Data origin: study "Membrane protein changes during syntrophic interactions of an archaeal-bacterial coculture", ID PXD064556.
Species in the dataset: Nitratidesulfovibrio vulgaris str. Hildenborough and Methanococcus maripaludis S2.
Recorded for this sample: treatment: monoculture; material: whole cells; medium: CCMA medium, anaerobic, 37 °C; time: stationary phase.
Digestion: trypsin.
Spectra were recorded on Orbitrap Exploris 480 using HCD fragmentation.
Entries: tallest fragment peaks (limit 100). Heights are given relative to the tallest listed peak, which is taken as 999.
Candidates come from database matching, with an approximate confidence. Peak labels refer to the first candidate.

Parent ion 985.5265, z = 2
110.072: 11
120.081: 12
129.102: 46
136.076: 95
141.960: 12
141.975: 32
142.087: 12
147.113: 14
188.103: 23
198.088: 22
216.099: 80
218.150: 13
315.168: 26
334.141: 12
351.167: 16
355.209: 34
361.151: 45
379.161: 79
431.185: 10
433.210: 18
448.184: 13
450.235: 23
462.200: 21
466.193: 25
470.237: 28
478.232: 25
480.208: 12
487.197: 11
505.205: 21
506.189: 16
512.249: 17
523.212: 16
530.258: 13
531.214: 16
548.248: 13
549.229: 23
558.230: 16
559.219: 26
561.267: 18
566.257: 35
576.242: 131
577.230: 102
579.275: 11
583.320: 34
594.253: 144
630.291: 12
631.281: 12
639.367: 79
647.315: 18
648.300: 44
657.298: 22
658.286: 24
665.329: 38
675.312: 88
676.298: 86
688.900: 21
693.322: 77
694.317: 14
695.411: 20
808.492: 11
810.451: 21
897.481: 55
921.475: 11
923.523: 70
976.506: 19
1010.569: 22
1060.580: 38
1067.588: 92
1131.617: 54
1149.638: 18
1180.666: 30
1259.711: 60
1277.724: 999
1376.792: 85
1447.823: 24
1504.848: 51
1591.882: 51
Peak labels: {"y1 +K": 147.113, "y2 +A": 218.150, "y3 +H": 355.209, "y4 +D": 470.237, "y5 +L": 583.320, "y7 +NI": 810.451, "y8 +S": 897.481, "y9 +L": 1010.569, "y10 +G": 1067.588, "y11 +L": 1180.666, "y12 +P": 1277.724, "y12 2+": 639.367, "y13 +V": 1376.792, "y13 2+": 688.900, "y14 +A": 1447.823, "y15 +G": 1504.848, "y16 +S": 1591.882, "b2 +NT": 216.099, "b3 +Y": 379.161, "b4 +S": 466.193, "b5 +G": 523.212, "b6 +A": 594.253, "b7 +V": 693.322, "y1-H2O": 129.102, "y12-H2O": 1259.711, "b2-H2O": 198.088, "b3-H2O": 361.151, "b4-H2O": 448.184, "b5-H2O": 505.205, "b5-NH3": 506.189, "b6-H2O": 576.242, "b6-NH3": 577.230, "b7-H2O": 675.312, "b7-NH3": 676.298, "a2": 188.103, "a3": 351.167, "a6": 566.257, "a7": 665.329, "int LSN": 315.168, "Imm-H": 110.072, "Imm-Y": 136.076}
Best match: NTYSGAVPLGLSNILDHAK (99%)
Modified residues: none
Chemical formula: C87H140N24O28
Monoisotopic mass: 1969.0269 Da
Mass error: +5.9 ppm
Share of listed intensity explained: 80%
Neutral mass: 1969.038 Da
Specificity: one end was not made by the enzyme
Order not shown by the fragments: N1-T2, N13-I14